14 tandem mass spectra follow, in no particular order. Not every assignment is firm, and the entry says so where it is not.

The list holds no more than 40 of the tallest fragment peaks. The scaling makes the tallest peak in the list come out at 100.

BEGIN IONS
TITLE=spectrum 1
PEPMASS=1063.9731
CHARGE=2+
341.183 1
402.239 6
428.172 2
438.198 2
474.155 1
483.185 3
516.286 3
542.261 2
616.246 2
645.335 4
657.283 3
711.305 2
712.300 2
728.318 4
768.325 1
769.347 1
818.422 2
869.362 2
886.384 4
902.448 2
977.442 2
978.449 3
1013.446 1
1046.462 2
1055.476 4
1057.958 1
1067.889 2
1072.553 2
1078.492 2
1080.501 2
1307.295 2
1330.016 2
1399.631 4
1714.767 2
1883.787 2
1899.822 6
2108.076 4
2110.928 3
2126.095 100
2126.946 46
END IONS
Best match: NLEGQDAGTYTC[+57.0215]TAENAVGR, high
Monoisotopic mass: 2125.9335 Da
Precursor mass error: -0.9 ppm
Matched intensity: 39%
Cleavages seen: 10 of 19
Measured neutral mass: 2125.932 Da
Identified fragments: 402.239 -> y4 | 516.286 -> y5 | 542.261 -> b5 | 645.335 -> y6 | 657.283 -> b6 | 711.305 -> b7-NH3 | 728.318 -> b7 | 768.325 -> b8-NH3 | 869.362 -> b9-NH3 | 886.384 -> b9 | 977.442 -> y9 | 1055.476 -> prec-NH3++ | 1078.492 -> y10 | 1399.631 -> y13 | 1899.822 -> y18 | 2126.946 -> prec

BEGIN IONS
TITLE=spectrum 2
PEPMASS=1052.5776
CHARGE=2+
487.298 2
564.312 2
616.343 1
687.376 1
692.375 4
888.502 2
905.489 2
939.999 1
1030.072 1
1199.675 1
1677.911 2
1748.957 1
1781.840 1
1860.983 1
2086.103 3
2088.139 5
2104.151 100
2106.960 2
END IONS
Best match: ILEAHQNVAQLSLAEAQLR, fairly high
Monoisotopic mass: 2103.1437 Da
Precursor mass error: -1.4 ppm
Matched intensity: 88%
Cleavages seen: 8 of 18
Measured neutral mass: 2103.141 Da
Identified fragments: 487.298 -> y4 | 564.312 -> b5 | 616.343 -> y5 | 687.376 -> y6 | 692.375 -> b6 | 905.489 -> b8 | 1199.675 -> y11 | 1677.911 -> y15 | 1748.957 -> y16 | 1860.983 -> y17-NH3 | 2104.151 -> prec

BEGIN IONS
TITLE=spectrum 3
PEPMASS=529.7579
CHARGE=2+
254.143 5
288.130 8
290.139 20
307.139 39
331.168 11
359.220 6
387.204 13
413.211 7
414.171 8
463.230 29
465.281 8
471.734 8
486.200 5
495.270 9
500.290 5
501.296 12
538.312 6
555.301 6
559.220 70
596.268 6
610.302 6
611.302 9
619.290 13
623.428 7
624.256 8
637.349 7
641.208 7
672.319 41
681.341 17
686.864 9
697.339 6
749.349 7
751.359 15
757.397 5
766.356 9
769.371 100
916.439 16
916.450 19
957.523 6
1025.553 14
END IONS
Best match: AAFPLHDC[+57.0215]K, high
Monoisotopic mass: 1057.5015 Da
Precursor mass error: -0.2 ppm
Matched intensity: 39%
Cleavages seen: 5 of 8
Measured neutral mass: 1057.501 Da
Identified fragments: 387.204 -> b4 | 463.230 -> internal PLHD | 495.270 -> internal FPLH | 500.290 -> b5 | 637.349 -> b6 | 672.319 -> y5 | 751.359 -> y6-H2O | 769.371 -> y6 | 916.439 -> y7

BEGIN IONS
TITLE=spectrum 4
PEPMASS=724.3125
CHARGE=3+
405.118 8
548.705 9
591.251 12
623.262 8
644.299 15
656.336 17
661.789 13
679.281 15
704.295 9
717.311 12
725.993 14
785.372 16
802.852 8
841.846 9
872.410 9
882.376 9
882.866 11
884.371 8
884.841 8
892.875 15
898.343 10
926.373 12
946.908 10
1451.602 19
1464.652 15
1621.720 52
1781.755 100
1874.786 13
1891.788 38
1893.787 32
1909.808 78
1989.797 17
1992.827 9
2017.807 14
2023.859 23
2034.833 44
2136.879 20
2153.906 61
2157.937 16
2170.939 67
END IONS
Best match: FNQC[+57.0215]GTC[+57.0215]NEFKEC[+57.0215]HAIR, fairly high
Monoisotopic mass: 2169.9143 Da
Precursor mass error: +0.6 ppm
Matched intensity: 41%
Cleavages seen: 6 of 16
Measured neutral mass: 2169.916 Da
Identified fragments: 656.336 -> y5 | 785.372 -> y6 | 802.852 -> y13-NH3++ | 882.376 -> y14-H2O++ | 882.866 -> y14-NH3++ | 898.343 -> b14-NH3++ | 1621.720 -> y13 | 1781.755 -> y14 | 1891.788 -> y15-H2O | 1909.808 -> y15 | 2023.859 -> y16

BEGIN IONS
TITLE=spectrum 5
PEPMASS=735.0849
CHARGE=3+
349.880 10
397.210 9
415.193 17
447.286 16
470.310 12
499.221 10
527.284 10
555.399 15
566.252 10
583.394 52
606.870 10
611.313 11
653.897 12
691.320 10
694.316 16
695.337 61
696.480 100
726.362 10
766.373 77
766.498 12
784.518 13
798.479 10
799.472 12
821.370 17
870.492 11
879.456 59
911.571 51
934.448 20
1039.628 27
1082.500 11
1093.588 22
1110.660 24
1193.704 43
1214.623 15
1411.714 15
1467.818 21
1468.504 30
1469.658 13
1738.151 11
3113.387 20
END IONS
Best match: RLVTLISQQATLLASNEAFK, high
Monoisotopic mass: 2202.2372 Da
Precursor mass error: -2.0 ppm
Matched intensity: 65%
Cleavages seen: 10 of 19
Measured neutral mass: 2202.233 Da
Identified fragments: 415.193 -> internal SQQA | 447.286 -> b8-H2O++ | 470.310 -> b4 | 555.399 -> a5 | 583.394 -> b5 | 653.897 -> b12-H2O++ | 695.337 -> y6 | 696.480 -> b6 | 766.373 -> y7 | 798.479 -> b15++ | 879.456 -> y8 | 911.571 -> b8 | 1039.628 -> b9 | 1093.588 -> y10 | 1110.660 -> b10 | 1193.704 -> b11-H2O

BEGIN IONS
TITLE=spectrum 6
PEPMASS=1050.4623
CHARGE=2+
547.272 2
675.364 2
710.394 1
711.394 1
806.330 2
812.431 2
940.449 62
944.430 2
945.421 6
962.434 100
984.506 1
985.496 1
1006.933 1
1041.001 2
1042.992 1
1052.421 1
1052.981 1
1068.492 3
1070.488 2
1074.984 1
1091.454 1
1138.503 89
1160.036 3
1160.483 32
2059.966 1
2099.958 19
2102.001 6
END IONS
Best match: [+42.0106]-M[+15.9949]GLKGAWC[+57.0215]FPWC[+57.0215]GC[+57.0215]RR, very low
Measured neutral mass: 2098.910 Da
Identified fragments: 944.430 -> b8-H2O | 962.434 -> b8 | 1138.503 -> y8

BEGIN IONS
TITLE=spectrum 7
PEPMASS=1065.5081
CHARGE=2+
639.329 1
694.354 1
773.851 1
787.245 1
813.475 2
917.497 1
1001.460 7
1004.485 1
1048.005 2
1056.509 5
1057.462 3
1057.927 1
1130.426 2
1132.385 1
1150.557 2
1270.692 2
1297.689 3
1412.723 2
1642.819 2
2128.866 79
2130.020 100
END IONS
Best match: LMENTEDWRPRPGTGQSR, low
Measured neutral mass: 2129.002 Da
Identified fragments: 1056.509 -> prec-H2O++ | 1297.689 -> y11 | 1412.723 -> y12 | 1642.819 -> y14 | 2130.020 -> prec

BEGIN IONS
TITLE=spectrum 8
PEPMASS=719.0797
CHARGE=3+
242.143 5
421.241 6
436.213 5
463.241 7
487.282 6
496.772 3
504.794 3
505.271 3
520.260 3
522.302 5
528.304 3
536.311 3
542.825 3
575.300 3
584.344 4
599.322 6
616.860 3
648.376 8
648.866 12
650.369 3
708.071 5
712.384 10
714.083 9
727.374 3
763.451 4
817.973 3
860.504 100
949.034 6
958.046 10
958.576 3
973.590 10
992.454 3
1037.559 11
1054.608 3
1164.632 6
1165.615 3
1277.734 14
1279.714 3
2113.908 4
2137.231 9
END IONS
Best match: QLQTLKDNLQLPLQFLSR, fairly high
Monoisotopic mass: 2154.2161 Da
Precursor mass error: +0.5 ppm
Matched intensity: 57%
Cleavages seen: 7 of 17
Measured neutral mass: 2154.217 Da
Identified fragments: 522.302 -> y4 | 584.344 -> b5 | 648.376 -> b11++ | 650.369 -> y5 | 763.451 -> y6 | 860.504 -> y7 | 949.034 -> y16-NH3++ | 973.590 -> y8 | 1037.559 -> b9-NH3 | 1054.608 -> b9 | 1164.632 -> b10-H2O | 1165.615 -> b10-NH3 | 1277.734 -> b11-H2O

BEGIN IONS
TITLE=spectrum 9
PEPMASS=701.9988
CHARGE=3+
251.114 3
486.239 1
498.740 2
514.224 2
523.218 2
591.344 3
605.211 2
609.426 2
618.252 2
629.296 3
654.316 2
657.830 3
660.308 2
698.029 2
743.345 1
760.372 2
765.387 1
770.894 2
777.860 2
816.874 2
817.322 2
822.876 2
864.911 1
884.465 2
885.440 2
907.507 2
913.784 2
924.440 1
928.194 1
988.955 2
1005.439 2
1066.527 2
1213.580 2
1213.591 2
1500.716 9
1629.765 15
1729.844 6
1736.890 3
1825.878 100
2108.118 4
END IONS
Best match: FMPVEGMVFC[+57.0215]SVEC[+57.0215]KKR, fairly high
Monoisotopic mass: 2102.9774 Da
Precursor mass error: -1.3 ppm
Matched intensity: 66%
Cleavages seen: 7 of 16
Measured neutral mass: 2102.975 Da
Identified fragments: 591.344 -> y4 | 864.911 -> y14++ | 1066.527 -> y8 | 1213.580 -> y9 | 1500.716 -> y12 | 1629.765 -> y13 | 1825.878 -> y15

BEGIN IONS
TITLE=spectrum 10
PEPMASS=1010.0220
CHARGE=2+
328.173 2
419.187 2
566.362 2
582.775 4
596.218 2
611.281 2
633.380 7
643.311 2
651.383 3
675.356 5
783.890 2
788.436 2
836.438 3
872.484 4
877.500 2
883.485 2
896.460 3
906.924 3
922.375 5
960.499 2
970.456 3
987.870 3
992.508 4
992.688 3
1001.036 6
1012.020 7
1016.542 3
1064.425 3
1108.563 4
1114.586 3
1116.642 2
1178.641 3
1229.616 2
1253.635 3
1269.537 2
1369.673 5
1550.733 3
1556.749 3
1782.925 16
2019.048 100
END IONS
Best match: VHLLSTDHLEQAVNTWR, fairly high
Monoisotopic mass: 2018.0334 Da
Precursor mass error: -1.9 ppm
Matched intensity: 62%
Cleavages seen: 7 of 16
Measured neutral mass: 2018.029 Da
Identified fragments: 633.380 -> b6-H2O | 651.383 -> b6 | 675.356 -> y5 | 960.499 -> y16++ | 1001.036 -> prec-H2O++ | 1016.542 -> b9 | 1253.635 -> y10 | 1556.749 -> y13 | 1782.925 -> y15 | 2019.048 -> prec

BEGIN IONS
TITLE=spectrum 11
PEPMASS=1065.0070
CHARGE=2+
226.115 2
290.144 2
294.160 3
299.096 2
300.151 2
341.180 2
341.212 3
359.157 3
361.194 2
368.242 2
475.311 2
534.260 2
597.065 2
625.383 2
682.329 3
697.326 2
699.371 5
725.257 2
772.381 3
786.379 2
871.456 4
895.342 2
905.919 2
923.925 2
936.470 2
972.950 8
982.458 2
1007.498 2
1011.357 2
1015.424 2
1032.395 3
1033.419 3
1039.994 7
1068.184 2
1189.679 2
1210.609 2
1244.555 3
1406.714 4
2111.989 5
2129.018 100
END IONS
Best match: AITVENASVLVHC[+57.0215]SDGWDR, fairly high
Monoisotopic mass: 2128.0008 Da
Precursor mass error: -0.6 ppm
Matched intensity: 60%
Cleavages seen: 6 of 18
Measured neutral mass: 2127.999 Da
Identified fragments: 290.144 -> y2 | 699.371 -> b7 | 895.342 -> y7 | 972.950 -> y17++ | 1032.395 -> y8 | 1244.555 -> y10 | 2129.018 -> prec

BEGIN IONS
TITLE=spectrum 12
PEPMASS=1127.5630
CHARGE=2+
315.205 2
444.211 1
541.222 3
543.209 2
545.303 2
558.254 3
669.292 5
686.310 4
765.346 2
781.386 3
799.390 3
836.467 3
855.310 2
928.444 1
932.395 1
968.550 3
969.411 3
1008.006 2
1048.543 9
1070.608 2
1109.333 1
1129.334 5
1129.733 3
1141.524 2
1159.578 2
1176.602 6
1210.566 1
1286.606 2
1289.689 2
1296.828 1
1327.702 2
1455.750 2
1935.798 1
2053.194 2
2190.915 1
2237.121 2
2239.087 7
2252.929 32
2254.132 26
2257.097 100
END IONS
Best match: ADGTVNQIEGEATPVNLTEPAK, fairly high
Monoisotopic mass: 2253.1125 Da
Precursor mass error: -0.5 ppm
Matched intensity: 23%
Cleavages seen: 8 of 21
Measured neutral mass: 2253.111 Da
Identified fragments: 315.205 -> y3 | 444.211 -> b5 | 541.222 -> b6-NH3 | 545.303 -> y5 | 558.254 -> b6 | 669.292 -> b7-NH3 | 686.310 -> b7 | 781.386 -> b8-H2O | 799.390 -> b8 | 928.444 -> b9 | 968.550 -> y9 | 1286.606 -> b13 | 1455.750 -> y14 | 2254.132 -> prec

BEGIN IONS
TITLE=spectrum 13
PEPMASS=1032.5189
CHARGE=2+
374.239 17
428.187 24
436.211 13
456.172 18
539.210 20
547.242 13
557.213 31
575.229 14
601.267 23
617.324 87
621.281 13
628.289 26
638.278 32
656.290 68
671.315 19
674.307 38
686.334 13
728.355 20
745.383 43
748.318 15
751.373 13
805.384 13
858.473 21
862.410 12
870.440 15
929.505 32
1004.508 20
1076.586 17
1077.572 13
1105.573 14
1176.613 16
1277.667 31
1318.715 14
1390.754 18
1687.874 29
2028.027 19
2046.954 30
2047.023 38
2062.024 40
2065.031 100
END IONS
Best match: ETEGGTVLTATTSELEAINK, fairly high
Monoisotopic mass: 2063.0270 Da
Precursor mass error: -1.8 ppm
Matched intensity: 30%
Cleavages seen: 7 of 19
Measured neutral mass: 2063.023 Da
Identified fragments: 374.239 -> y3 | 456.172 -> b5-H2O | 557.213 -> b6-H2O | 575.229 -> b6 | 656.290 -> b7-H2O | 674.307 -> b7 | 1004.508 -> y9 | 1105.573 -> y10 | 1176.613 -> y11 | 1277.667 -> y12 | 1390.754 -> y13 | 1687.874 -> y17-NH3

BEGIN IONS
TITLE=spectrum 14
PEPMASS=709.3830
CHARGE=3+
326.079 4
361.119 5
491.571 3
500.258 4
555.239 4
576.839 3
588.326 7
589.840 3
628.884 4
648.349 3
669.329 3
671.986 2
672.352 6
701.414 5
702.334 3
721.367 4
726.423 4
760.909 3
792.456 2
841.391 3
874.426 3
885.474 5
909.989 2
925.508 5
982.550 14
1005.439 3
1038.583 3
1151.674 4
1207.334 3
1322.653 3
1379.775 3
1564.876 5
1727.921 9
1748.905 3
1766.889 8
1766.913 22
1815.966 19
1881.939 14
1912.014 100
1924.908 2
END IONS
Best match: LTPSYNADILLSHLHYLR, high
Monoisotopic mass: 2125.1320 Da
Precursor mass error: -2.3 ppm
Matched intensity: 47%
Cleavages seen: 9 of 17
Measured neutral mass: 2125.127 Da
Identified fragments: 588.326 -> y4 | 701.414 -> y5 | 760.909 -> b14-H2O++ | 925.508 -> y7 | 1038.583 -> y8 | 1151.674 -> y9 | 1379.775 -> y11 | 1564.876 -> y13 | 1727.921 -> y14 | 1912.014 -> y16

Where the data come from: Organism of origin: Homo sapiens. Tissue ground in liquid nitrogen, lysed in Triton X-100 buffer with protease inhibitors, acetone precipitated, trypsin digested, reduced and alkylated, desalted on Strata X SPE; Khib peptide enrichment for the modification analysis; timsTOF Pro LC-MS/MS. The peptides come from proteins digested with trypsin. Acquisition was done on timsTOF Pro. The peak lists were processed by MaxQuant, which moves fragments of known charge to their 1+ m/z.